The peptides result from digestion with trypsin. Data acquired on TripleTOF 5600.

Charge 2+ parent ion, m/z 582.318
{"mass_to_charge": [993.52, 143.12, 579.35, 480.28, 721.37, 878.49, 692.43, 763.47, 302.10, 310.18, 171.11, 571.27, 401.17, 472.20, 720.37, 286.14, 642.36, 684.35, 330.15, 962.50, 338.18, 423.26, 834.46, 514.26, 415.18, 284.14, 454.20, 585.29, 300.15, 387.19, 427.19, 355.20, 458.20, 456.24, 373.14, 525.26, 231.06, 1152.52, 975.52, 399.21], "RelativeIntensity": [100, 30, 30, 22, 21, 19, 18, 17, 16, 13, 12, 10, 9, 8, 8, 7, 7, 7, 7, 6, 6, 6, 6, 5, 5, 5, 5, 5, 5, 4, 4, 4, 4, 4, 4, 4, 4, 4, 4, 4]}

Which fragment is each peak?
310.18 [y(2)], 423.26 [y(3)], 480.28 [y(4)], 579.35 [y(5)], 692.43 [y(6)], 763.47 [y(7)], 878.49 [y(8)], 993.52 [y(9)], 286.14 [b(3)], 401.17 [b(4)], 472.20 [b(5)], 585.29 [b(6)], 684.35 [b(7)], 975.52 [y(9)-H2O], 143.12 [a(2)], 300.15 [internal-DAI], 302.10 [internal-DDA], 415.18 [internal-DDAI]

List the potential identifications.
AVDDAIVGLYK (confidence 99%)

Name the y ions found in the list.
y2, y3, y4, y5, y6, y7, y8 and y9.

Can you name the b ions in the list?
b3, b4, b5, b6 and b7.

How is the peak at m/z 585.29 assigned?
m/z 585.29 is assigned as b(6), that is, the first 6 residues (AVDDAI), charge 1+.

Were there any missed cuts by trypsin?
There are none.